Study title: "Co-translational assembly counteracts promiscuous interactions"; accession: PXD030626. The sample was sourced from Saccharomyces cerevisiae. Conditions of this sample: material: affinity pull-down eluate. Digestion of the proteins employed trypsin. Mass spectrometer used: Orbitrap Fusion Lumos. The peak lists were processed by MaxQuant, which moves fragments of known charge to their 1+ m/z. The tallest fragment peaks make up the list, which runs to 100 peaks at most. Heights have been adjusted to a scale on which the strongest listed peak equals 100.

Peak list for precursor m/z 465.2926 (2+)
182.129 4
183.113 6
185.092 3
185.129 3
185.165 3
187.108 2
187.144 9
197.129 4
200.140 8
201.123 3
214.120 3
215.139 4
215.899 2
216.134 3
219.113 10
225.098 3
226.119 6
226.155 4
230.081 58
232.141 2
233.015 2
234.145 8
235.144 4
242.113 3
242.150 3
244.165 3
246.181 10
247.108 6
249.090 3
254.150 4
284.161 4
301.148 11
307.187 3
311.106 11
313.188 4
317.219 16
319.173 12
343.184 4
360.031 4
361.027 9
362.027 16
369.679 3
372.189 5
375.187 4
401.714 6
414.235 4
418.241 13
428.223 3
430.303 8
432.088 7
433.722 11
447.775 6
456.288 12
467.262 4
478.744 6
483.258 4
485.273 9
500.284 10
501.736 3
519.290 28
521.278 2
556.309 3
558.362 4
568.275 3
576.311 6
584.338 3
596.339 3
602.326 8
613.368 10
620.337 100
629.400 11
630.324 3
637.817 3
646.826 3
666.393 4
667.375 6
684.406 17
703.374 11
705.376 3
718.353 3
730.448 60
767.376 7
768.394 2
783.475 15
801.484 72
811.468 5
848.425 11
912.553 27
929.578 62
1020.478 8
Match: KATAQIAVK
Posterior probability: 0.99
Chemical formula: C41H76N12O12
Theoretical neutral mass: 928.5706 Da
Protein match: Heat shock protein STI1 (STI1, P15705)
Precursor neutral mass: 928.571 Da
Stretches of unproven order: none
What each peak is:
b2-H2O 182.129
b2-NH3 183.113
b2 200.140
y2 246.181
b3-NH3 284.161
int TAQ 301.148
b6(2+) 307.187
int AQI 313.188
y3 317.219
int ATAQ 372.189
int TAQI 414.235
y4 430.303
prec-H2O(2+) 456.288
b5-NH3 483.258
b5 500.284
y5 558.362
b6-NH3 596.339
b6 613.368
y6 629.400
b7-H2O 666.393
b7-NH3 667.375
b7 684.406
y7 730.448
b8 783.475
y8 801.484
prec 929.578